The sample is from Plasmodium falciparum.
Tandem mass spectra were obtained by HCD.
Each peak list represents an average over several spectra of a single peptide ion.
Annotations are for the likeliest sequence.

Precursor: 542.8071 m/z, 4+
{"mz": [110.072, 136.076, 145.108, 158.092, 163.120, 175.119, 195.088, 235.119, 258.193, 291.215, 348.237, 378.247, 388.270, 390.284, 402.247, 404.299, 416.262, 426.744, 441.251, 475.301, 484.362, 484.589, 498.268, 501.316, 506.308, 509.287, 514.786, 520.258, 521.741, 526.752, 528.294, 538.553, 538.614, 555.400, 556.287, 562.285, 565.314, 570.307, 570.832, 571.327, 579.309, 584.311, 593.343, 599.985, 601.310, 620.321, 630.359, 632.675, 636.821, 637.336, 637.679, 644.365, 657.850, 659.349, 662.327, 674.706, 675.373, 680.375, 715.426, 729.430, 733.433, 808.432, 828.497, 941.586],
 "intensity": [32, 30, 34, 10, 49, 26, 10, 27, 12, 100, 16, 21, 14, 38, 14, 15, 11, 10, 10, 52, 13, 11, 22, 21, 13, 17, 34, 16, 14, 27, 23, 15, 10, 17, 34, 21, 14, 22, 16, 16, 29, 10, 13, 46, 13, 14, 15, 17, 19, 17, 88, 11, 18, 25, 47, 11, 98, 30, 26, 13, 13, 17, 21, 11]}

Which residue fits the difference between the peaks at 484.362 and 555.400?
Measured gap 71.038 versus residue mass 71.037: a match to alanine (A).

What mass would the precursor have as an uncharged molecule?
Evaluating 4 × (m/z − 1.00728) gives 2167.199 Da.

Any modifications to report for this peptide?
Yes, it has an iTRAQ 4-plex tag on the N-terminus and an iTRAQ 4-plex tag on K16.

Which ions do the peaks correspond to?
y1+ 291.22; y2+ 378.25; y3+ 475.30; y6++ 441.25; y7++ 514.79; y8++ 579.31; y9++ 636.82; y12+++ 538.61; y13+++ 562.29; y14+++ 599.99; y15+++ 637.68; b1+ 258.19; b3+ 484.36; b4+ 555.40; b8++ 506.31; b9++ 570.83; b10++ 644.37; b13+++ 565.31; y8-H2O++ 570.31; precursor-NH3++++ 538.55; immonium Y 136.08; whole tag 145.11; b9++ iso1 571.33

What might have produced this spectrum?
(+144.10)-LILAANRDEFYSRPSK(+144.10) - 0.99

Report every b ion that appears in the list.
b1, b3, b4, b8, b9, b10 and b13.